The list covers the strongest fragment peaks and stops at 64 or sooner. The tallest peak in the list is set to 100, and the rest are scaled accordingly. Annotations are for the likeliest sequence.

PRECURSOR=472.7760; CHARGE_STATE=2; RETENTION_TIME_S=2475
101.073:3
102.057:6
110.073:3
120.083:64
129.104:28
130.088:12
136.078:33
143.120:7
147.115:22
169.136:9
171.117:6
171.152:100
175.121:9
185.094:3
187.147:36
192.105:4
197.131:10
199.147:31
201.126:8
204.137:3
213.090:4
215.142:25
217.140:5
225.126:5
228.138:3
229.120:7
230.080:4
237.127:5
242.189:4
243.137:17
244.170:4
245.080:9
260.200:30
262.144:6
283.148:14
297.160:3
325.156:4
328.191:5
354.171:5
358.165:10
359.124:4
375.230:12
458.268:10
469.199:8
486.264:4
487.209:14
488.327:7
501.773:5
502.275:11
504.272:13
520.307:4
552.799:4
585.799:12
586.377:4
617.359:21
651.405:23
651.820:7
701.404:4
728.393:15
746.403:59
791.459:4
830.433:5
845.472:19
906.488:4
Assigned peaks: 102.06 Imm-E; 129.10 y1-H2O; 130.09 y1-NH3; 147.12 y1; 171.15 a2; 199.15 b2; 201.13 int(VE-CO); 215.14 int(EI-CO); 225.13 int(EI-H2O); 229.12 int(VE); 242.19 y2-H2O; 243.14 int(EI); 245.08 int(ED); 260.20 y2; 328.19 b3; 358.17 int(IED); 375.23 y3; 486.26 y4-H2O; 487.21 int(EIED); 504.27 y4; 617.36 y5; 728.39 y6-H2O; 746.40 y6; 845.47 y7
Peptide candidates:
  VVEIEDLK, 0.99
Formula: C42H73N9O15 | Precursor mass error: +15.7 ppm | Intensity explained: 57% | Protein: Cyclic di-AMP binding protein CbpA (cbpA, A0A2R7ZVN0) | Location: 203-210 | Protein's organism: Carnobacterium divergens | Stretches of unproven order: none

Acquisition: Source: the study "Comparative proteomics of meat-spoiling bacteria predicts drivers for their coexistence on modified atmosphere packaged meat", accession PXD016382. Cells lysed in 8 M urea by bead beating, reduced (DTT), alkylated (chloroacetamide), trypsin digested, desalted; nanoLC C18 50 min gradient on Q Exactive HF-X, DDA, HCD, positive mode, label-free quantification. Conditions of this sample: material: bacterial cells; medium: meat simulation medium; time: exponential growth phase. Protein cleavage by trypsin. Fragment spectra were generated by HCD and measured on Q Exactive HF-X.